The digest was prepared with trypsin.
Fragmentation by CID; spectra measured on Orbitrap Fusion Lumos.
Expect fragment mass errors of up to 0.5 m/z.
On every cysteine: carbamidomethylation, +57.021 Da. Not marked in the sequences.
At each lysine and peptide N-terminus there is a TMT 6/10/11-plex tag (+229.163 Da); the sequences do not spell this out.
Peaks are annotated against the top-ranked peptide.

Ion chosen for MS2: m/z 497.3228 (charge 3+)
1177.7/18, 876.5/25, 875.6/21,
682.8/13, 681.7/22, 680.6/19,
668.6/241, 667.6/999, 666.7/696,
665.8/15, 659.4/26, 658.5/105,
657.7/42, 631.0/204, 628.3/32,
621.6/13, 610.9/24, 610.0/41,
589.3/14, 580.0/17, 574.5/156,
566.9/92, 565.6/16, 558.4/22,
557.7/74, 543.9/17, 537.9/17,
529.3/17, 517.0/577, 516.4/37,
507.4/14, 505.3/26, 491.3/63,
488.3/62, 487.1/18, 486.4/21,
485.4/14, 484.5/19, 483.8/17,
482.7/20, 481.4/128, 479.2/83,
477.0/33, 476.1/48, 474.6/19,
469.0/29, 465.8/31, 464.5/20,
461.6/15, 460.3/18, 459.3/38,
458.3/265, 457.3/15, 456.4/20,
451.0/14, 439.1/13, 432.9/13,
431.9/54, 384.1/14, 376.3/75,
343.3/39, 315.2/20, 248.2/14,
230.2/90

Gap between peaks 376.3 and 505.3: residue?
The separation is 129.0, consistent with glutamate (E) at residue mass 129.0.

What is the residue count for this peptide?
Number of residues: 7.

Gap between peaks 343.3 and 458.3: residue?
Spacing 115.0 -> aspartate (D), residue mass 115.0.

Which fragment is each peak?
{"517.0": "y5++", "458.3": "b2", "574.5": "y6++", "481.4": "y4++", "376.3": "y1", "488.3": "y2-NH3", "431.9": "y3++", "343.3": "b1", "459.3": "b2 M+1", "628.3": "b4", "505.3": "y2"}

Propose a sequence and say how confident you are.
1. LDAVKEK | 0.99

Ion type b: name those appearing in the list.
b1, b2 and b4.

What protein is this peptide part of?
Albumin (Alb, P02770), residues 206 to 212.

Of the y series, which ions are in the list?
y1, y2, y3, y4, y5 and y6.